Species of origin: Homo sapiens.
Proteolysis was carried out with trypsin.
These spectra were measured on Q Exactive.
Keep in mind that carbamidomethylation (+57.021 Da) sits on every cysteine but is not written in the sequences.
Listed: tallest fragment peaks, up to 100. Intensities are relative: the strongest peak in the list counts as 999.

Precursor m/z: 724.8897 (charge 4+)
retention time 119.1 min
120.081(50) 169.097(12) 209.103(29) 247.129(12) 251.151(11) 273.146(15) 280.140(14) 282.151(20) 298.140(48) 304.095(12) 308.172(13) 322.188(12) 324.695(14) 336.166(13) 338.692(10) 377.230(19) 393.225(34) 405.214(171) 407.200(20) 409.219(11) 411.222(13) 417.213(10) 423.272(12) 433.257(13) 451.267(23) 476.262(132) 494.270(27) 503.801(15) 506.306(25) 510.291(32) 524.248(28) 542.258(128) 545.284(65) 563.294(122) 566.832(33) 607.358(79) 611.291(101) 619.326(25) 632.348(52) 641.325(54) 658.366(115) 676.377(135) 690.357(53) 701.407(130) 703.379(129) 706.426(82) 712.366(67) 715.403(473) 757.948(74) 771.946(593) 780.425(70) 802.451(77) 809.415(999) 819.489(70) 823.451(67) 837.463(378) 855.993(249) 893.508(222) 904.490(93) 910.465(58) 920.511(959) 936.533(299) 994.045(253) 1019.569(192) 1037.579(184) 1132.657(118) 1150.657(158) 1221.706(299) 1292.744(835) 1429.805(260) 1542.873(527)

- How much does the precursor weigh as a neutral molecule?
  2895.530 Da, obtained as 4 × (m/z − 1.00728).

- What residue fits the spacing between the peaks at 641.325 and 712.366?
  Difference 71.041, in line with alanine (A) (residue mass 71.037).

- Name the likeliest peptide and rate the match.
  LLSHCLLVTLAAHLPAEFTPAVHASLD (0.99)

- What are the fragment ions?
  imm. F at 120.081 | int(PA) at 169.097 | int(AH) at 209.103 | y2 at 247.129 | int(HL) at 251.151 | int(AAH) at 280.140 | int(PAE) at 298.140 | int(AVH) at 308.172 | int(AHL) at 322.188 | int(LAAH) at 393.225 | y8++ at 405.214 | int(HASL) at 409.219 | int(LPAE) at 411.222 | int(FTPA) at 417.213 | a4 at 423.272 | b4-H2O at 433.257 | b4 at 451.267 | int(PAVHA) at 476.262 | b9-H2O++ at 510.291 | y5-H2O at 524.248 | y5 at 542.258 | int(PAVHAS) at 563.294 | b10-H2O++ at 566.832 | b5 at 611.291 | y6 at 641.325 | y7 at 712.366 | b13++ at 715.403 | b14++ at 771.946 | y8 at 809.415 | b7 at 837.463 | b16++ at 855.993 | y9 at 910.465 | b17++ at 920.511 | b8 at 936.533 | b18++ at 994.045 | b9-H2O at 1019.569 | b9 at 1037.579 | b10-H2O at 1132.657 | b10 at 1150.657 | b11 at 1221.706 | b12 at 1292.744 | b13 at 1429.805 | b14 at 1542.873

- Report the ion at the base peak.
  m/z 809.415 = y8; the last 8 residues (PAVHASLD), charge 1+.

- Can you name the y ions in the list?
  y2, y5, y6, y7, y8 and y9.

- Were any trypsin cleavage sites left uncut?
  No.